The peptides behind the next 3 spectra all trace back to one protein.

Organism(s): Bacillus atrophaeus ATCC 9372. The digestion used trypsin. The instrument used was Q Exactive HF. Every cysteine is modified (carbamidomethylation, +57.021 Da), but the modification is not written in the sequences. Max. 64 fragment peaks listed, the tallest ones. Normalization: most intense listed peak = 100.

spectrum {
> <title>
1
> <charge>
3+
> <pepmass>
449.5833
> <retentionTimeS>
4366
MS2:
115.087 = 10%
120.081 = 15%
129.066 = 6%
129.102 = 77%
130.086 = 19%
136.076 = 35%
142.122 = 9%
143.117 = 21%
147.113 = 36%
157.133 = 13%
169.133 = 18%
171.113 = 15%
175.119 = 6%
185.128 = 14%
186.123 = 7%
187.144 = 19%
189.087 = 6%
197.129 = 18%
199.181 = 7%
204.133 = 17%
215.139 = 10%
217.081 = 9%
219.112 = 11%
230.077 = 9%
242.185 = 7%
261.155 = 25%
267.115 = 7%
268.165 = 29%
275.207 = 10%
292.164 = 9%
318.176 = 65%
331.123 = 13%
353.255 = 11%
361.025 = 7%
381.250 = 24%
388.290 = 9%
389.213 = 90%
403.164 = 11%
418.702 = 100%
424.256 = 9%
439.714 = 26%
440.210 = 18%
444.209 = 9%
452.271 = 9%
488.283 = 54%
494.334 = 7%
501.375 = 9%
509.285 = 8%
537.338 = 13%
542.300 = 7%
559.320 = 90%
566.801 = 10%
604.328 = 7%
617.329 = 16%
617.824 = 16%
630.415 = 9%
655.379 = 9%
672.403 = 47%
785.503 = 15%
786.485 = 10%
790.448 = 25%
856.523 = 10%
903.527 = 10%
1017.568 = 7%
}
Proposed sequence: ITDNLCEILKK, 0.99
Matched peaks:
- y1-18, 129.102
- y1-17, 130.086
- y1, 147.113
- a2, 187.144
- b2-18, 197.129
- b2, 215.139
- y2, 275.207
- y3, 388.290
- b4, 444.209
- y7^2, 452.271
- y4, 501.375
- y8^2, 509.285
- y9^2, 566.801
- y10^2, 617.329
- y5, 630.415
- y6, 790.448
- y7, 903.527
- y8, 1017.568
Further peaks fit a co-eluting peptide: YKPVALLAVAGGGK, charge 3, m/z 448.61; its peaks: y2 204.133, y3 261.155, b2 292.164, y4 318.176, y5 389.213, b4 488.283, b5 559.320, b6 672.403, b8 856.523

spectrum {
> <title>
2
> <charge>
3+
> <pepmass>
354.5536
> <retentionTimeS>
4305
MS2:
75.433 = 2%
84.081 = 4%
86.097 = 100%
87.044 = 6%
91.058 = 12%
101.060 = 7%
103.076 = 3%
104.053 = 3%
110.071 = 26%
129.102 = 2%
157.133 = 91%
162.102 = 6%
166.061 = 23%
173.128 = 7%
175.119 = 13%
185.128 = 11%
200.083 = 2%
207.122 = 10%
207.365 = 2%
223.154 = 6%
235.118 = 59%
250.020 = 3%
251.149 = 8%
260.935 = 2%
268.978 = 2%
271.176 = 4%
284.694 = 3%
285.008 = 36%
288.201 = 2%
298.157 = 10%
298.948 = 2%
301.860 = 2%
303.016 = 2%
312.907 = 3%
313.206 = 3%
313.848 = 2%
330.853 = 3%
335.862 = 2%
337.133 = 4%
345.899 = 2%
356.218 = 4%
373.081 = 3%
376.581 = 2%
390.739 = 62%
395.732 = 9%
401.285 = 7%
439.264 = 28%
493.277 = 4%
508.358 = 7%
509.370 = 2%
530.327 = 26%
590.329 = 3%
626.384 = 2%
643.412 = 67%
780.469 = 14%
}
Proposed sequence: AIPHLEIIR, 0.99
Matched peaks:
- immonium L/I, 86.097
- immonium H, 110.071
- a2, 157.133
- y1, 175.119
- b2, 185.128
- PH-28 internal, 207.122
- HL-28 internal, 223.154
- PH internal, 235.118
- HL internal, 251.149
- y2-17, 271.176
- y2, 288.201
- y5-18^2, 313.206
- LEI internal, 356.218
- y6^2, 390.739
- y3, 401.285
- y7^2, 439.264
- HLEI internal, 493.277
- y4, 530.327
- PHLEI internal, 590.329
- y5-17, 626.384
- y5, 643.412
- y6, 780.469

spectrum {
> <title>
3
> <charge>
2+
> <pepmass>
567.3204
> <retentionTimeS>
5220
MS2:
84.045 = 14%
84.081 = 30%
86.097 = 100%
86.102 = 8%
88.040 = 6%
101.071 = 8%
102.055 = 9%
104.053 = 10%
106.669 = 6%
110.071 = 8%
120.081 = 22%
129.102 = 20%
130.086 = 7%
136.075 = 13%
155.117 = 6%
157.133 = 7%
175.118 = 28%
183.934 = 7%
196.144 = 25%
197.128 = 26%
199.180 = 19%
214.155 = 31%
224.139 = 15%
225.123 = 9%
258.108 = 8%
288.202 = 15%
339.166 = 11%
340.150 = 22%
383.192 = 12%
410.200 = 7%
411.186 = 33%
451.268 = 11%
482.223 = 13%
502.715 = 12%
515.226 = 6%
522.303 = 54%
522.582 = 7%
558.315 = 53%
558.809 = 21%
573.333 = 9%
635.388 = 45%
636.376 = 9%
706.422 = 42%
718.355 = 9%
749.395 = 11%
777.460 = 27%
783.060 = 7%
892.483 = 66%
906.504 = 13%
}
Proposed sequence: QLDAAIAYIR, 0.99
Matched peaks:
- immonium Q-17, 84.045
- immonium L/I, 86.097
- immonium D, 88.040
- a1, 101.071
- immonium Y, 136.075
- y1, 175.118
- a2, 214.155
- b2-18, 224.139
- b2-17, 225.123
- DAA internal, 258.108
- y2, 288.202
- b3-18, 339.166
- b3-17, 340.150
- b4-18, 410.200
- b4-17, 411.186
- y3, 451.268
- b5-17, 482.223
- y4, 522.303
- parent-18^2, 558.315
- parent-17^2, 558.809
- y5, 635.388
- y6, 706.422
- y7, 777.460
- y8, 892.483

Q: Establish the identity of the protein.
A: L-lysine 2,3-aminomutase (BATR1942_08565, A0ABM5LXL8).

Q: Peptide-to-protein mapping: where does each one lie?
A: QLDAAIAYIR (158-167), AIPHLEIIR (199-207), ITDNLCEILKK (220-230).

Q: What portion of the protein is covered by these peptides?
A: Sequence coverage: 30/472 residues, 6%.